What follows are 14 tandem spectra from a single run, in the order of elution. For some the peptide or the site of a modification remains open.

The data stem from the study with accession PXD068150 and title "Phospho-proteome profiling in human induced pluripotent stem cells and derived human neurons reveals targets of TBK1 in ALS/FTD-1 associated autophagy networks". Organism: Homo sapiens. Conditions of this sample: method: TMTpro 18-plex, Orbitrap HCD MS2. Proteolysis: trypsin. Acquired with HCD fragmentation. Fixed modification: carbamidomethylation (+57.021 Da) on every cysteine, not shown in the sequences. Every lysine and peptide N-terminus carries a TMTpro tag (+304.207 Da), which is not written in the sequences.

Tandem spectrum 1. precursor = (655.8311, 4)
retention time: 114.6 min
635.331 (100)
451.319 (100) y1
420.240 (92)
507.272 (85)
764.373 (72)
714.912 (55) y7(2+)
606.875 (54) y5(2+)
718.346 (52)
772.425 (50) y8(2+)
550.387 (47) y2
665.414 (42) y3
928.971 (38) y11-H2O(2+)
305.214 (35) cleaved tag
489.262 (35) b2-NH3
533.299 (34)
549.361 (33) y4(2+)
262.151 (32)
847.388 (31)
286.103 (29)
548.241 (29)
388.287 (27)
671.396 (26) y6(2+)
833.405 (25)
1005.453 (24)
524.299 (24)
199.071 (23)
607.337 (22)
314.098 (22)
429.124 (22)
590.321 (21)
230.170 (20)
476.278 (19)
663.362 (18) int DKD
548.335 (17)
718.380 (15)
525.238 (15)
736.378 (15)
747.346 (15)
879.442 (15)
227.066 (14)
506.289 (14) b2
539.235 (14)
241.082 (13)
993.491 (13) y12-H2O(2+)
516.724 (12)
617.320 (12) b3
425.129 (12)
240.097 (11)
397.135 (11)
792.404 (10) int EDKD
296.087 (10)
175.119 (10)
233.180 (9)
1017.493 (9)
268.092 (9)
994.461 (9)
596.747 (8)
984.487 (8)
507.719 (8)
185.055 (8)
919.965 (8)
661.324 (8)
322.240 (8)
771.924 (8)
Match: NSQ(-17.03)EDSEDSEDKDVK
Reliability: weak
Alternative assignments: N(-17.03)SQEDSEDSEDKDVK (very weak)

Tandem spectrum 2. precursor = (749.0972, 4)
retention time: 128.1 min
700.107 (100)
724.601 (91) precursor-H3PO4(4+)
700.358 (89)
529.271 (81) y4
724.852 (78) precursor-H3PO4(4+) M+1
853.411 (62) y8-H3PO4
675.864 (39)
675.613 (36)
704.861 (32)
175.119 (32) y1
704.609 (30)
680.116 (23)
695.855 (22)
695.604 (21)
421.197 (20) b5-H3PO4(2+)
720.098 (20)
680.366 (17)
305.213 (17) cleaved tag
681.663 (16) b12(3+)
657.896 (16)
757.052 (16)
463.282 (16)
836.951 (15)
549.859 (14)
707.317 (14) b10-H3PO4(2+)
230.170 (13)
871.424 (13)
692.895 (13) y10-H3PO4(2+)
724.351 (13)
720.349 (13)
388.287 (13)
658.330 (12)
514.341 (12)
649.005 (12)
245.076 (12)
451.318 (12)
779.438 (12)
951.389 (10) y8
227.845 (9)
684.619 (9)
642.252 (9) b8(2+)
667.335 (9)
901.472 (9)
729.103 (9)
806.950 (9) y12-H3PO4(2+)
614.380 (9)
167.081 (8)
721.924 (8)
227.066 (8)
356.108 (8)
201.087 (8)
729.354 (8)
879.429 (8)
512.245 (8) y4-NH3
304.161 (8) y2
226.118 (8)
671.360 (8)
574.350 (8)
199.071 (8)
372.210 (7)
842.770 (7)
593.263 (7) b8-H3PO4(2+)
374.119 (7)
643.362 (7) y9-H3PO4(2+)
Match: S(+79.97)RSGS(+79.97)SQELDVKPSAS(+79.97)PQER
Reliability: very weak
Alternative assignments: S(+79.97)RS(+79.97)GSSQELDVKPSAS(+79.97)PQER (very weak); SRS(+79.97)GS(+79.97)SQELDVKPSAS(+79.97)PQER (very weak); S(+79.97)RSGS(+79.97)SQELDVKPS(+79.97)ASPQER (very weak)

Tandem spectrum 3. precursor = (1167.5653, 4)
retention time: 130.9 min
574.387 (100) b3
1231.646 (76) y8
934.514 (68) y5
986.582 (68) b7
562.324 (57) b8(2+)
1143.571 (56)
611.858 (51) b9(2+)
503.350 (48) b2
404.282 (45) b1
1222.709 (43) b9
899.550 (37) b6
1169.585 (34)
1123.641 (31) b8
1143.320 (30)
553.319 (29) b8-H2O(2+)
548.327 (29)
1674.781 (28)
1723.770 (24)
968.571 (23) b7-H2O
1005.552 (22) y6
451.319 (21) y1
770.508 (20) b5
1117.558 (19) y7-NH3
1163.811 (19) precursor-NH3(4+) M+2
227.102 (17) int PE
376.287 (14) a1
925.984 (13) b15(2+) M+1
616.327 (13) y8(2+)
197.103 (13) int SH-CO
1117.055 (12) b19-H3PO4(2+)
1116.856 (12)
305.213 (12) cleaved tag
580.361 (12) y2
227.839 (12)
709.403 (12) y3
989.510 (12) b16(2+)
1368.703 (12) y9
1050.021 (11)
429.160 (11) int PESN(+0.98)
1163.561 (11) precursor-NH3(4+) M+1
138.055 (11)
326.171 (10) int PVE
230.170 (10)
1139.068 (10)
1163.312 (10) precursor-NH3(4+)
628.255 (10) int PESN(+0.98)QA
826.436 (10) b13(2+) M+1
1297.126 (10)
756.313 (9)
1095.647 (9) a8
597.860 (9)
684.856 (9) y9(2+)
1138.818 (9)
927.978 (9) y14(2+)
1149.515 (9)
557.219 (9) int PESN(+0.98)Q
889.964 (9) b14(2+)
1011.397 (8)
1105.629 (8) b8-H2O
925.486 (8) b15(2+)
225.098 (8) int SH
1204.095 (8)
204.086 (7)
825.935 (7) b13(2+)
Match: VVAPVESHVPESN(+0.98)QAQGES(+79.97)PAANEGTTVQHPEAPQEEK
Reliability: strong
Mods: deamidation on N13 and phosphorylation on S19; Chemical formula: C183[13C]14H311N50[15N]4O74P; Error: -0.0 ppm; Matched intensity: 76%; Source protein: Msx2-interacting protein (SPEN, Q96T58); Order not fixed by the main ion series: P4-V5, P10-N13, G17-E24, G25-Q29, P31-E32, P34-Q35

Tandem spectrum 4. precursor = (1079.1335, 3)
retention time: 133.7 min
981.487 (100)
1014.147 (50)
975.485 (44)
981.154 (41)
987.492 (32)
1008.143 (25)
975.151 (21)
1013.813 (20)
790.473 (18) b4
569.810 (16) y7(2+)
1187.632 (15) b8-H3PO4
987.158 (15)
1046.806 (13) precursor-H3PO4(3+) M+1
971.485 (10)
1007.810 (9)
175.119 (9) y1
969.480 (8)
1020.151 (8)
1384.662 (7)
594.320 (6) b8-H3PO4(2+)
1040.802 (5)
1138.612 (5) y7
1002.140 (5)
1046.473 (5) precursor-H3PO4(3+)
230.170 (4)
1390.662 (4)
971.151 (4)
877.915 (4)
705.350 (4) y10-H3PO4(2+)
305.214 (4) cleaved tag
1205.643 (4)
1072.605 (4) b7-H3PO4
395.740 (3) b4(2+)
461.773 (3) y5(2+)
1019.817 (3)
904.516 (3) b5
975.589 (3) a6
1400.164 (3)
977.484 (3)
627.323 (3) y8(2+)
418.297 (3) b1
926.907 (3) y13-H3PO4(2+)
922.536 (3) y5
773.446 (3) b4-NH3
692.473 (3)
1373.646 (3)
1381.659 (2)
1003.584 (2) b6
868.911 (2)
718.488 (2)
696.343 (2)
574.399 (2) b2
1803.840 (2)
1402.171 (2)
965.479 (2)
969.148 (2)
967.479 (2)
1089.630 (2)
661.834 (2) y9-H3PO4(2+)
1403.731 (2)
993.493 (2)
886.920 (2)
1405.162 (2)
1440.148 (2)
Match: LRTDNVS(+79.97)DFS(+79.97)ESS(+79.97)DSENSNKR
Reliability: moderate
Alternative assignments: LRTDNVS(+79.97)DFS(+79.97)ES(+79.97)SDSENSNKR (very weak); LRTDNVS(+79.97)DFSES(+79.97)S(+79.97)DSENSNKR (very weak)
Source protein: Probable JmjC domain-containing histone demethylation protein 2C (JMJD1C, Q15652)

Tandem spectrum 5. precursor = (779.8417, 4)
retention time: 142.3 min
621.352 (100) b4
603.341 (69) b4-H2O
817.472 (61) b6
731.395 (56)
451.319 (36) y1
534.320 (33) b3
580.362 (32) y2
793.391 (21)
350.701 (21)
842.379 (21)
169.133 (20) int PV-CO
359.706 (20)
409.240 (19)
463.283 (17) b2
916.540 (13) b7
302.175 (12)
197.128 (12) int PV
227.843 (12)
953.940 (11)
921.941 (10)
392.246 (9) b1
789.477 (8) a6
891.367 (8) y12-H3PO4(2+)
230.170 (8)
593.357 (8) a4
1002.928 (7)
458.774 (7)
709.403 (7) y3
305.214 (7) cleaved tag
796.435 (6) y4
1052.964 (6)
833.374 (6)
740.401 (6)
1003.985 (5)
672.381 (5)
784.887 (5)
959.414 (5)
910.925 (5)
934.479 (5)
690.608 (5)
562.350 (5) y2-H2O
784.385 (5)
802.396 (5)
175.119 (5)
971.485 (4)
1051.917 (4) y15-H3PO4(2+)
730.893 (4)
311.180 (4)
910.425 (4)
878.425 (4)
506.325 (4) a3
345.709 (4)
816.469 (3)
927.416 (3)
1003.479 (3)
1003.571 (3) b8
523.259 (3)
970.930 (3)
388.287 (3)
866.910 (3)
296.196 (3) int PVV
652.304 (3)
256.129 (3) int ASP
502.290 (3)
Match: SAASPVVSSM(+15.99)PERAS(+79.97)ES(+79.97)S(+79.97)SEEK
Reliability: weak
Alternative assignments: SAASPVVSS(+79.97)M(+15.99)PERASES(+79.97)S(+79.97)SEEK (very weak); SAASPVVSS(+79.97)M(+15.99)PERAS(+79.97)ES(+79.97)SSEEK (very weak); SAASPVVSS(+79.97)M(+15.99)PERAS(+79.97)ESS(+79.97)SEEK (very weak)

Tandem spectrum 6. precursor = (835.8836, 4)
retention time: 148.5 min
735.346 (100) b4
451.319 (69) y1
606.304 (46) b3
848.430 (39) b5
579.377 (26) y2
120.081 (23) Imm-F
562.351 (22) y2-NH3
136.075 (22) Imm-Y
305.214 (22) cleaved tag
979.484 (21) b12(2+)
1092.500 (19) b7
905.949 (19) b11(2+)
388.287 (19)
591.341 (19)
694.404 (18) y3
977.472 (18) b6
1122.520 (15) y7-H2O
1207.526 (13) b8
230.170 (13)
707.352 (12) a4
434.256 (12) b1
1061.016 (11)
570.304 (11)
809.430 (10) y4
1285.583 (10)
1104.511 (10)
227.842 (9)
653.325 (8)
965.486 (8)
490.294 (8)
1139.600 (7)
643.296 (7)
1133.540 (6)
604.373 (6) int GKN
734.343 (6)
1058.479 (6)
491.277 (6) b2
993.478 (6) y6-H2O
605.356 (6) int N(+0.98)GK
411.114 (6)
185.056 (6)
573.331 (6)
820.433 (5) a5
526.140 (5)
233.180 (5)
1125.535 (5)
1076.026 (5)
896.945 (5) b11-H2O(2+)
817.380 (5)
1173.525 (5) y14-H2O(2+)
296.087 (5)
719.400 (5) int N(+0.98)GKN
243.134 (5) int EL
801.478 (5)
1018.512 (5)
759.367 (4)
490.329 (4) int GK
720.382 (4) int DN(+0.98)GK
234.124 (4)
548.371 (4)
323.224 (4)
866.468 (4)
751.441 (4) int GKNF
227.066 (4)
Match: EGDELEDN(+0.98)GKNFY(+79.97)ESDDDQK
Reliability: weak
Alternative assignments: EGDELEDNGKNFYES(+79.97)DDDQK at M+1 (very weak)
Source protein: AP-3 complex subunit beta-1 (AP3B1, O00203)

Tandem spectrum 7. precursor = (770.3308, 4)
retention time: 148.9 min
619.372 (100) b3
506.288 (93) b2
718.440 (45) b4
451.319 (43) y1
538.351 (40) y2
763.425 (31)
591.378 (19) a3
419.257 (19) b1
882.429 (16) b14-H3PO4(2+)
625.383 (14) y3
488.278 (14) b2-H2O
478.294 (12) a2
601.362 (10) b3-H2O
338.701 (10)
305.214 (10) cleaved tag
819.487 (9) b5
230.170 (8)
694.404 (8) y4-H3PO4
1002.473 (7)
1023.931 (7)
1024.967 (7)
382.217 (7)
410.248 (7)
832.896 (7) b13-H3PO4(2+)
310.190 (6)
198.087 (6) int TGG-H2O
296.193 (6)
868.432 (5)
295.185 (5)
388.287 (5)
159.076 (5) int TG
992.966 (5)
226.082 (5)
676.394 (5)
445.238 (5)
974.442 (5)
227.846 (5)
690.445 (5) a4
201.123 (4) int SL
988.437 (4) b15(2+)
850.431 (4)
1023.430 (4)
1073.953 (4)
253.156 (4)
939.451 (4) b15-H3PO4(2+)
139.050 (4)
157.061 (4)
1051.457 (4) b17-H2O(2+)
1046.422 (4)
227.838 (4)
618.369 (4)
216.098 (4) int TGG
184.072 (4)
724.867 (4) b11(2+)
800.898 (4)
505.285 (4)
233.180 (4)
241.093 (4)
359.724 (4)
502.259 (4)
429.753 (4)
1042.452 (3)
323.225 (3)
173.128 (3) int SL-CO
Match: NSLVTGGEDDRM(+15.99)S(+79.97)VNSGS(+79.97)S(+79.97)SSK
Reliability: weak
Alternative assignments: NSLVTGGEDDRM(+15.99)S(+79.97)VNS(+79.97)GSS(+79.97)SSK (very weak); NSLVTGGEDDRM(+15.99)S(+79.97)VNS(+79.97)GS(+79.97)SSSK (very weak)
Source protein: Cohesin subunit SA-1 (STAG1, Q8WVM7)

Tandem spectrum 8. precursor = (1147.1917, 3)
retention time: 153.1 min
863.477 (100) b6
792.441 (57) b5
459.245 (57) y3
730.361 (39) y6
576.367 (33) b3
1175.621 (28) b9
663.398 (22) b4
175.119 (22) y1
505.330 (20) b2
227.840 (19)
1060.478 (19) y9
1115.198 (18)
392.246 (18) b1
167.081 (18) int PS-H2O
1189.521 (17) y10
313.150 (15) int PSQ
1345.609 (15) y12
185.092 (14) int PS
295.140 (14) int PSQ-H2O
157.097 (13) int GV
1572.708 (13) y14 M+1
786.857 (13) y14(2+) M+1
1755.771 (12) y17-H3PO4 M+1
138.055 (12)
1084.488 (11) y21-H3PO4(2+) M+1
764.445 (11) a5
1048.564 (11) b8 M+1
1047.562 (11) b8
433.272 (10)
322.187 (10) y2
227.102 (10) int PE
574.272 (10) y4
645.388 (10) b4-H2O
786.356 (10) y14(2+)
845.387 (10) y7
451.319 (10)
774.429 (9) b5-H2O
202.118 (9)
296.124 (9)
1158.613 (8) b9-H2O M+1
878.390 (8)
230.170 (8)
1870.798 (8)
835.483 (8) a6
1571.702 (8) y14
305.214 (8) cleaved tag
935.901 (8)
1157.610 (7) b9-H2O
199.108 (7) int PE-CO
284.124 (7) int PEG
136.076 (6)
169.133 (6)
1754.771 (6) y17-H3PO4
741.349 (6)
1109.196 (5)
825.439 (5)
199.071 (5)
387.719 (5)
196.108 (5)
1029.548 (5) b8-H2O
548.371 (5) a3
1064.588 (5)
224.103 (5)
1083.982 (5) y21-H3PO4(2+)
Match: SLASEAPSQPSLN(+0.98)GGS(+79.97)PEGVESQDGVDHFR
Reliability: strong
Mods: deamidation on N13 and phosphorylation on S16; Chemical formula: C135[13C]7H221N38[15N]2O57P; Error: -0.1 ppm; Matched intensity: 81%; Source protein: DNA-binding protein SMUBP-2 (IGHMBP2, P38935); Order not fixed by the main ion series: P7-S8, P10-S16, P17-E18, G19-V20, S22-Q23, G25-V26

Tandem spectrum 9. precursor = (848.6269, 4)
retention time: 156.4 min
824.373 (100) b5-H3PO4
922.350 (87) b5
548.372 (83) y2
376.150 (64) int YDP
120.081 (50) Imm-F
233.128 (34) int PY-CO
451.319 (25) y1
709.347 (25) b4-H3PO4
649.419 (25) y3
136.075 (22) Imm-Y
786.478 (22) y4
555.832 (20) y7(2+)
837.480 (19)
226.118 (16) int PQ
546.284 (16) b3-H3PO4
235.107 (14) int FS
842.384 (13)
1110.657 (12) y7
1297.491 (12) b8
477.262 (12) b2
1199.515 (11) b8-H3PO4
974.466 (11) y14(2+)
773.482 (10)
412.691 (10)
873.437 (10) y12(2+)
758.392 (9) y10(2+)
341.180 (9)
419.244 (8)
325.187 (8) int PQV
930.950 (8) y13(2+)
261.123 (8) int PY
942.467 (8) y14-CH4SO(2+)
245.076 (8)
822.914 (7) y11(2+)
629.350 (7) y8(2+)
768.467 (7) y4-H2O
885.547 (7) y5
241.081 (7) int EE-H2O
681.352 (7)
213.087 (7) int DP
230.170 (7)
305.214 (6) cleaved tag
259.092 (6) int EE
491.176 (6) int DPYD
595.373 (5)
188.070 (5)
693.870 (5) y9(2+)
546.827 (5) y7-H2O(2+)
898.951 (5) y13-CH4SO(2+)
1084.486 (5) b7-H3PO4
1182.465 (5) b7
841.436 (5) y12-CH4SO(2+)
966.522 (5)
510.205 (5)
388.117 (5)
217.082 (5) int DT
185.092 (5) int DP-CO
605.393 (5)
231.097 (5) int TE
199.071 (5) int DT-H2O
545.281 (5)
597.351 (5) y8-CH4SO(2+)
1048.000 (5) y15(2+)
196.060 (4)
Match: GDS(+79.97)YDPYDFSDTEEEM(+15.99)PQVHTPK
Reliability: very strong
Mods: phosphorylation on S3 and oxidation on M16; Chemical formula: C132[13C]14H214N29[15N]4O55PS; Error: +0.4 ppm; Matched intensity: 86%; Source protein: DNA replication licensing factor MCM3 (MCM3, P25205); Order not fixed by the main ion series: G1-D2, S3-D5, P6-Y7, P17-Q18

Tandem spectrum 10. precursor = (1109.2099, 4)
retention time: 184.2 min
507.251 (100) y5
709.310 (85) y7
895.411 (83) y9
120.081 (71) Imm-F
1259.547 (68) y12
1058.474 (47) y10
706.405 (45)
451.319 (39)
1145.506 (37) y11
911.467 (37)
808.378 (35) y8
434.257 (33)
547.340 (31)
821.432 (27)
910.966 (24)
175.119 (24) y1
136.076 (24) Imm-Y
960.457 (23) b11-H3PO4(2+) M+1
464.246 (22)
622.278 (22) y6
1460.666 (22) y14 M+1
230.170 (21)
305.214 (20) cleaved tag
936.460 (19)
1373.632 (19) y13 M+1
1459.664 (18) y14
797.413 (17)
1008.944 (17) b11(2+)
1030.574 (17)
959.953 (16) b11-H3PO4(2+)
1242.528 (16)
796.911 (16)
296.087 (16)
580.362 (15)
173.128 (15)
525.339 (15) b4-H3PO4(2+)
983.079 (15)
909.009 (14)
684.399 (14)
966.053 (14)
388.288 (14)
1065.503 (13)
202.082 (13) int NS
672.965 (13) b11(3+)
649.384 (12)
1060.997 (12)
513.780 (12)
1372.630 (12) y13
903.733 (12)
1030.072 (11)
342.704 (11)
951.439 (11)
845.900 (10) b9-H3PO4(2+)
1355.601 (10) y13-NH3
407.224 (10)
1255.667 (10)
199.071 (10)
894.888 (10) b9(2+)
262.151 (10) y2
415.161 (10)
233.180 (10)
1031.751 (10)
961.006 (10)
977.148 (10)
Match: KRSS(+79.97)S(+79.97)EDDDLDVES(+79.97)DFDDASINSYSVSDGSTSR
Reliability: weak
Alternative assignments: KRS(+79.97)SS(+79.97)EDDDLDVES(+79.97)DFDDASINSYSVSDGSTSR (very weak); KRS(+79.97)S(+79.97)SEDDDLDVES(+79.97)DFDDASINSYSVSDGSTSR (very weak)
Source protein: Chromodomain-helicase-DNA-binding protein 4 (CHD4, Q14839)

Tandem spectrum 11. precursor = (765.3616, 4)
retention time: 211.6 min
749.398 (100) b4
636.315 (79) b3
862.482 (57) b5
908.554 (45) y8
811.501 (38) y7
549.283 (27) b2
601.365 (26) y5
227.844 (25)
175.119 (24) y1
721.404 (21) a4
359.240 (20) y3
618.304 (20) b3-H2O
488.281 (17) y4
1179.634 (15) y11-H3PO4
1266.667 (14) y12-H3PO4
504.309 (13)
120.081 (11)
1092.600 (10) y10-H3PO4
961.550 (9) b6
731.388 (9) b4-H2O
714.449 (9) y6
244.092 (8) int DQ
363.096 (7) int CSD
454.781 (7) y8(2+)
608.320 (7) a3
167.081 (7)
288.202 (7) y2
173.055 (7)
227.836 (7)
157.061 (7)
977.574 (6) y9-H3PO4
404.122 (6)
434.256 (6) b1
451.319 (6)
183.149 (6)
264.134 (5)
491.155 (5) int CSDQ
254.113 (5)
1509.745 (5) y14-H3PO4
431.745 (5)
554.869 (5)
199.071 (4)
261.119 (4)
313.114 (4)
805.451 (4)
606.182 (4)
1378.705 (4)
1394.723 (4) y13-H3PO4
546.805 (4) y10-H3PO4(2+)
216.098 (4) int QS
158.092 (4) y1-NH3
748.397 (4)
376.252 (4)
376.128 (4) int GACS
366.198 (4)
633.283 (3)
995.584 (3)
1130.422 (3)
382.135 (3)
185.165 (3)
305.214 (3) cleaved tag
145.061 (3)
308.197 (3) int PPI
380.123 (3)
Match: EDSILVNGACSDQSSDS(+79.97)PPILEAIR at M+1
Reliability: weak
Alternative assignments: EDSILVN(+0.98)GACSDQSS(+79.97)DSPPILEAIR (very weak)
Source protein: DNA (cytosine-5)-methyltransferase 3B (DNMT3B, Q9UBC3)

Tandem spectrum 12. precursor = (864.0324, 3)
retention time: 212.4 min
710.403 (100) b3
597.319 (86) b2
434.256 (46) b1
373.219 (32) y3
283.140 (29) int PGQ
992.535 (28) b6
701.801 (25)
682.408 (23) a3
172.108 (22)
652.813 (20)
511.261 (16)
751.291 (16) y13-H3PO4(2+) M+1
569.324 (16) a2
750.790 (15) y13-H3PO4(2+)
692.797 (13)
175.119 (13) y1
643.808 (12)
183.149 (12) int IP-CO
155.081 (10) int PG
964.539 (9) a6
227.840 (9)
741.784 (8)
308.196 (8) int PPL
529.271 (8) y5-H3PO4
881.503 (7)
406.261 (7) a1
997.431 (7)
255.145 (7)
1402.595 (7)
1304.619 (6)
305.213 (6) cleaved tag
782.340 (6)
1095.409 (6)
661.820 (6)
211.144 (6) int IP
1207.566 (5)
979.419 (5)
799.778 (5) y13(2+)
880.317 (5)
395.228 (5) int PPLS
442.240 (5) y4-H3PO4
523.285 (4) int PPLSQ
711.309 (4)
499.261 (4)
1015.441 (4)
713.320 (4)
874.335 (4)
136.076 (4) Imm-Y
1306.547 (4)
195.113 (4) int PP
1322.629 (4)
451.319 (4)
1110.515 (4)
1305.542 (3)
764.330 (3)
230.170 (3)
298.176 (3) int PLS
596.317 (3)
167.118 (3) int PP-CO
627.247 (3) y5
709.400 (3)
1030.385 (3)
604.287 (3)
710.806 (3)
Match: EYIPGQPPLSQS(+79.97)S(+79.97)DSS(+79.97)PTR
Reliability: very weak
Alternative assignments: EYIPGQPPLS(+79.97)QSS(+79.97)DSS(+79.97)PTR (very weak); EYIPGQPPLS(+79.97)QS(+79.97)SDSS(+79.97)PTR (very weak)
Source protein: Bifunctional glutamate/proline--tRNA ligase (EPRS1, P07814)

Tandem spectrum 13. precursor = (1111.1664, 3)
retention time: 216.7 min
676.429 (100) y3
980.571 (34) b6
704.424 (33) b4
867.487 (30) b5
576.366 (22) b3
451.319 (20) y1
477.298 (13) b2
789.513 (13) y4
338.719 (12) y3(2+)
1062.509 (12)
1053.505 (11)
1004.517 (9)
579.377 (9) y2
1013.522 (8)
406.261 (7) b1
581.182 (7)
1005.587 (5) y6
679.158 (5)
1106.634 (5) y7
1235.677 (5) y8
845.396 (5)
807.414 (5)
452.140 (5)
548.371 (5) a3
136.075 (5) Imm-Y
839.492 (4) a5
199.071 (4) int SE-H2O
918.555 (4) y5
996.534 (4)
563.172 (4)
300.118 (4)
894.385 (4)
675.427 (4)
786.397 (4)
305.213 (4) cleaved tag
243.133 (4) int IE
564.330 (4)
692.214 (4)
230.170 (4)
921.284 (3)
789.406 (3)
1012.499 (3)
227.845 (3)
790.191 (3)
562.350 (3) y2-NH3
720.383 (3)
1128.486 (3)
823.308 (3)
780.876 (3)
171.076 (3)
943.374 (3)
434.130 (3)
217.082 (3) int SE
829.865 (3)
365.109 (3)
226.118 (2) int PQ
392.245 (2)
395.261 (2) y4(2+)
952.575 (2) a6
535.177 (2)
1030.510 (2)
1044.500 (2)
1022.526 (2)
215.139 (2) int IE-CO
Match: TAVQYIES(+79.97)S(+79.97)DS(+79.97)EEIETSELPQK
Reliability: strong
Mods: phosphorylation on S8, phosphorylation on S9 and phosphorylation on S11; Chemical formula: C121[13C]14H220N27[15N]4O59P3; Error: +1.3 ppm; Matched intensity: 70%; Source protein: Helicase-like transcription factor (HLTF, Q14527); Order not fixed by the main ion series: E7-I14

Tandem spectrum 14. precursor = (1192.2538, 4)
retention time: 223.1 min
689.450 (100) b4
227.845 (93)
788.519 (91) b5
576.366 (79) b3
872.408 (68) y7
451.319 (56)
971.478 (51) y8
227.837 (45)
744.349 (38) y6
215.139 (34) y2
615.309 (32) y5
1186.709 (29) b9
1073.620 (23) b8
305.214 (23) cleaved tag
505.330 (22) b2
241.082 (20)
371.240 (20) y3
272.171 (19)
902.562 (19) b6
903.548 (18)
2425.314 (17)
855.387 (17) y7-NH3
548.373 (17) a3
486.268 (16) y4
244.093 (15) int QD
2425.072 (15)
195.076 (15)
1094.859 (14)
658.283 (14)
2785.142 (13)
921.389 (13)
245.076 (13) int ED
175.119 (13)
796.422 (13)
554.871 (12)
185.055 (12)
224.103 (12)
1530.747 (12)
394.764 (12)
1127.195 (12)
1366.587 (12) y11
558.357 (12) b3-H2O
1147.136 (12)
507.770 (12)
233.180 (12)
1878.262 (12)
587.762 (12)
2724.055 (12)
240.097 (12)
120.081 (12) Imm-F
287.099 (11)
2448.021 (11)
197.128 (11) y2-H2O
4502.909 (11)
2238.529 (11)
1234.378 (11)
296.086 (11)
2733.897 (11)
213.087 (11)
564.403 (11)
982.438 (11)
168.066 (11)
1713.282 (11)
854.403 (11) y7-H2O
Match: VTALVNGNIEQM(+15.99)GNGFQDLQDDS(+79.97)S(+79.97)EEQS(+79.97)DIVQEEDRPV
Reliability: moderate